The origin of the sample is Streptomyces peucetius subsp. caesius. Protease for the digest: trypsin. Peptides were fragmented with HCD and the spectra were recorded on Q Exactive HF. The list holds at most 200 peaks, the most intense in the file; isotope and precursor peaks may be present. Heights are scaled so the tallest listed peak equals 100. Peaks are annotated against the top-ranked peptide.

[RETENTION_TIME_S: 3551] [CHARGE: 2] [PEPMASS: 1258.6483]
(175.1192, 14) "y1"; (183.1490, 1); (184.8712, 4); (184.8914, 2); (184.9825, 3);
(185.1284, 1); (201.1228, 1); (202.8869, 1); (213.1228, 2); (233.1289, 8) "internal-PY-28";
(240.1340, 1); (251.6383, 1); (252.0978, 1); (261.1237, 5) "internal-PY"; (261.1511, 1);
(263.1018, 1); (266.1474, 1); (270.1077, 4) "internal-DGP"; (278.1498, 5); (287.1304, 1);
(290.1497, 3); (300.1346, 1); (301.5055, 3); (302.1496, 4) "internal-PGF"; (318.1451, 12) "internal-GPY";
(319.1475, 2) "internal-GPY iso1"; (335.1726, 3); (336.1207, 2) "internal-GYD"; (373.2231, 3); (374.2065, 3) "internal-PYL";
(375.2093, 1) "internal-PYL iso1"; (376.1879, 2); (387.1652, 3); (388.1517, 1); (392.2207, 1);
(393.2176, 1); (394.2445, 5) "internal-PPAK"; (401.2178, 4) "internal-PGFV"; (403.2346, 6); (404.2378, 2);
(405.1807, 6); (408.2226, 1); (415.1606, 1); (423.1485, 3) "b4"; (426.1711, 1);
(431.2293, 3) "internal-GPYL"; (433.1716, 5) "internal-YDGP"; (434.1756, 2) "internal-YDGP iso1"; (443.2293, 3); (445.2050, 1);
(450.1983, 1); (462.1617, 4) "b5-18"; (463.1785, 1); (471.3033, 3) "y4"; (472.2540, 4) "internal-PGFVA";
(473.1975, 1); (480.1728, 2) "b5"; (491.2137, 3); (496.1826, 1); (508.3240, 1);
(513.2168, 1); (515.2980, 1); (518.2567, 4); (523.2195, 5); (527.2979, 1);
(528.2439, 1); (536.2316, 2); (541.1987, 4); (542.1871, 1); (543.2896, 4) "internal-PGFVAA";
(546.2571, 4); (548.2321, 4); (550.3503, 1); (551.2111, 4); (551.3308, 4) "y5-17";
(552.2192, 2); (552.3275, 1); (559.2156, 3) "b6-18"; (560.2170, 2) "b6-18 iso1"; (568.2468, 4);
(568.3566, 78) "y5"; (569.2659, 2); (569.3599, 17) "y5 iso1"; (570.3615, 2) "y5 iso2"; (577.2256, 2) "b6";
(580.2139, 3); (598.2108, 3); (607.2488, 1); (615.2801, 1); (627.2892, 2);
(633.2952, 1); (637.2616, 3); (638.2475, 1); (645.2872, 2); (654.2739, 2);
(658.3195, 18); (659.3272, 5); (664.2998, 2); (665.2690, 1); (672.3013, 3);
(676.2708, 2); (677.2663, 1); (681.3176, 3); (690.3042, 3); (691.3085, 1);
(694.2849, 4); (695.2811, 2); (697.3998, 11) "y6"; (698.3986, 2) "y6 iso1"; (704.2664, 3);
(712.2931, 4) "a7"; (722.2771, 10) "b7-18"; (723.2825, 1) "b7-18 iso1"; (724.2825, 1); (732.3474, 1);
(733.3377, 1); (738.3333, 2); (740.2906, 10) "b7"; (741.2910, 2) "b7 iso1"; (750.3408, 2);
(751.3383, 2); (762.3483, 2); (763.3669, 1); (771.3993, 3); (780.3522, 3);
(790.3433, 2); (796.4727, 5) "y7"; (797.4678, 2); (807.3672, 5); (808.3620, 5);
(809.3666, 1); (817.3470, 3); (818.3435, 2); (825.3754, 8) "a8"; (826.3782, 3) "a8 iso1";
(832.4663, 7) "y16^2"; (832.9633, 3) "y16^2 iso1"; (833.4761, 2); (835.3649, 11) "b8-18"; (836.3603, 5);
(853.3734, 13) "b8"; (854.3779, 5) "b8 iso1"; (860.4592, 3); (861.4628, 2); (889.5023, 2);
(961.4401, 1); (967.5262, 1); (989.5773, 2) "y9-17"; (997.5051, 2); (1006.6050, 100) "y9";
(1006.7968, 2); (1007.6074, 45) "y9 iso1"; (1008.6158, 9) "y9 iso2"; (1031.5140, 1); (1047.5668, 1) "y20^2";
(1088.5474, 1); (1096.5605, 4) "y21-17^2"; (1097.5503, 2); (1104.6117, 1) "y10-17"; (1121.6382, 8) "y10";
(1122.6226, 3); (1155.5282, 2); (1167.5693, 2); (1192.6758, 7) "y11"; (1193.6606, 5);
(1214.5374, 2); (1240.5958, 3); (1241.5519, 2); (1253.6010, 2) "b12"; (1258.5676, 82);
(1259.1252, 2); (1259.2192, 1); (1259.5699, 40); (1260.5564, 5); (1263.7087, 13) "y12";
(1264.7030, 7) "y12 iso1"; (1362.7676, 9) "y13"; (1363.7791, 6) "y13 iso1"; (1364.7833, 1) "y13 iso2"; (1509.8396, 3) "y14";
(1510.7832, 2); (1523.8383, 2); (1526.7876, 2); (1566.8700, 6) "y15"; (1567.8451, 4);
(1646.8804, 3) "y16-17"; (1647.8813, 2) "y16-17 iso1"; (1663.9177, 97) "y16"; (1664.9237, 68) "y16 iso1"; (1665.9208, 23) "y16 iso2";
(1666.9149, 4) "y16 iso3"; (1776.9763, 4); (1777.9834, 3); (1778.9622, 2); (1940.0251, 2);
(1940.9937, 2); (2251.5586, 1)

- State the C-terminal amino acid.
  That is arginine (R).

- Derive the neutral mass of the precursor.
  By the relation M = (m/z − 1.00728) × 2, M is 2515.282 Da.

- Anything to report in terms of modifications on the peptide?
  No, none.

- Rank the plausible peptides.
  SGYDGPYLPGFVAADPIVEPPAKR (99%)

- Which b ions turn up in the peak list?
  b4, b5, b6, b7, b8 and b12.

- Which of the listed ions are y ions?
  y1, y4, y5, y6, y7, y9, y10, y11, y12, y13, y14, y15, y16 and y20.